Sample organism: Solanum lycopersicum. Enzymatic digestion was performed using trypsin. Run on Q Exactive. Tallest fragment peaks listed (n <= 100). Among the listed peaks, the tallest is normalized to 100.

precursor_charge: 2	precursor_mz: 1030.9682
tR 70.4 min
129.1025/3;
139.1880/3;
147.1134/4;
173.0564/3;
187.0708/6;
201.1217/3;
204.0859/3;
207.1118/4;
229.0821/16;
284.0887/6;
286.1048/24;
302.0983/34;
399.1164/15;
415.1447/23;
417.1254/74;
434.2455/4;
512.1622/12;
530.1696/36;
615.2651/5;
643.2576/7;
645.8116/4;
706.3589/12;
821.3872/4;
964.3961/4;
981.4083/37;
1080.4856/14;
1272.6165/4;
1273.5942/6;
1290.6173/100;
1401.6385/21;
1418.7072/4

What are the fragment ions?
147.1134 y_1 +K
434.2455 y_4 +GMV
706.3589 y_7 +NGT
821.3872 y_8 +D
981.4083 y_9 +C(cam)
1080.4856 y_10 +V
1290.6173 y_12 +PL
645.8116 y_12++
229.0821 b_2 +(ac)-AD
286.1048 b_3 +G
415.1447 b_4 +E
530.1696 b_5 +D
643.2576 b_6 +I
129.1025 y_1-H2O
964.3961 y_9-NH3
1272.6165 y_12-H2O
1273.5942 y_12-NH3
1401.6385 y_13-NH3
512.1622 b_5-H2O
615.2651 a_6
173.0564 DG internal
187.0708 GE internal
284.0887 DGE-H2O internal
302.0983 DGE internal
417.1254 DGED internal

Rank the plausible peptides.
#1 (ac)-ADGEDIQPLVC(cam)DNGTGMVK | 99%

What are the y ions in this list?
y1, y4, y7, y8, y9, y10 and y12.

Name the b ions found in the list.
b2, b3, b4, b5 and b6.

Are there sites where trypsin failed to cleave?
None were missed.

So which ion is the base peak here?
The peak at m/z 1290.6173 belongs to y_12, i.e. the last 12 residues (PLVCDNGTGMVK), charge 1+.